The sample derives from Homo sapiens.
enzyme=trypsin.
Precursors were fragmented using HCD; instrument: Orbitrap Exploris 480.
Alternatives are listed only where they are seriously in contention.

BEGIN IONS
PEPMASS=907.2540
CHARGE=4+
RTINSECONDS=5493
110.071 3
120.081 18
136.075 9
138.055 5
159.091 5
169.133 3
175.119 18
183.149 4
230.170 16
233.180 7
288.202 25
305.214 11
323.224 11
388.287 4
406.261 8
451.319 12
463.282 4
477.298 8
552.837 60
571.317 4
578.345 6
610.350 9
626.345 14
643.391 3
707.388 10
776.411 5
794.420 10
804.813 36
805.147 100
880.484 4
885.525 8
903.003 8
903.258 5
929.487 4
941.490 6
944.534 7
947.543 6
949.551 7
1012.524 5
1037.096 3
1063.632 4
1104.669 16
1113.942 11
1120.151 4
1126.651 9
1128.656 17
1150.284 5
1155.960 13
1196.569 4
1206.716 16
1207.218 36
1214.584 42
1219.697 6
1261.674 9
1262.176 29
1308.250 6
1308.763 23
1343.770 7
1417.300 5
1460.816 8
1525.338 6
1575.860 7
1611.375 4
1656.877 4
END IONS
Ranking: {"[TMTpro]-TATESFASDPILYRPVAVALDTK[TMTpro]GPEIR": "99%"}
Mods: a TMTpro tag on the N-terminus and a TMTpro tag on K23
Calculated monoisotopic mass: 3625.0012 Da
Explained intensity: 64%
Cleavages seen: 14 of 27
Protein: Pyruvate kinase PKM (PKM, P14618)
Protein's organism: Homo sapiens
Measured neutral mass: 3624.987 Da
Assignments:
175.119 y1
288.202 y2
571.317 y5
1104.669 y7
552.837 y7^2+
1219.697 y8
610.350 y8^2+
885.525 y14^2+
1206.716 y19^2+
804.813 y19^3+
406.261 b1
477.298 b2
578.345 b3
707.388 b4
794.420 b5
941.490 b6
1012.524 b7
1214.584 b9
1261.674 b21^2+
776.411 b5-18
1196.569 b9-18
903.003 precursor-17^4+
643.391 internal PILYR
120.081 immonium F
136.075 immonium Y
305.214 intact tag
805.147 y19^3+ isotope
903.258 precursor-17^4+ isotope
1207.218 y19^2+ isotope